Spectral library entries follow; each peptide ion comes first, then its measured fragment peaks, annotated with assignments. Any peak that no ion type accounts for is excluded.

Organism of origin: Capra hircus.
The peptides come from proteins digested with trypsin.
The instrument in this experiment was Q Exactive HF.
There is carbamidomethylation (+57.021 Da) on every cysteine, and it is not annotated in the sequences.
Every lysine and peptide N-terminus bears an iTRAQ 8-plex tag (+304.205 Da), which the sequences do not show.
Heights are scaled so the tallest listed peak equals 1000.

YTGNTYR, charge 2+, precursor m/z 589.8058
175.119 | 1000 y1
136.076 | 704 Imm-Y
711.346 | 594 y6
468.274 | 424 b1
610.291 | 356 y5
158.091 | 353 y1-NH3
740.380 | 283 b4
338.182 | 262 y2
273.120 | 210 internal TGN
321.155 | 183 y2-NH3
626.345 | 176 b3
112.087 | 156 Imm-R-NH3
440.282 | 135 a1
Certainty: very strong, 98%

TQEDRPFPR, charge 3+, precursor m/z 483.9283
175.119 | 1000 y1
516.294 | 877 y4
336.701 | 467 y5^2
102.055 | 465 Imm-E
101.071 | 420 Imm-Q
255.145 | 412 y2-NH3
272.173 | 299 y2
112.088 | 237 Imm-R-NH3
305.210 | 231 tag ion
534.318 | 198 b2
Certainty: very strong, 99%

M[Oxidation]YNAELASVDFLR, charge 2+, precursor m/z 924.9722
435.271 | 1000 y3
175.119 | 623 y1
892.972 | 359 p-CH4SO^2
1397.688 | 344 y12
920.515 | 328 y8
736.394 | 259 y6
452.244 | 244 b1
665.352 | 241 b3-CH4SO
1049.567 | 226 y9
865.435 | 222 b5-CH4SO
1120.611 | 214 y10
807.434 | 185 y7
1234.649 | 173 y11
978.519 | 155 b6-CH4SO
1350.679 | 120 b10-CH4SO
136.076 | 111 Imm-Y
112.087 | 103 Imm-R-NH3
1217.627 | 101 y11-NH3
271.177 | 94 y2-NH3
158.092 | 92 y1-NH3
Certainty: very strong, 99%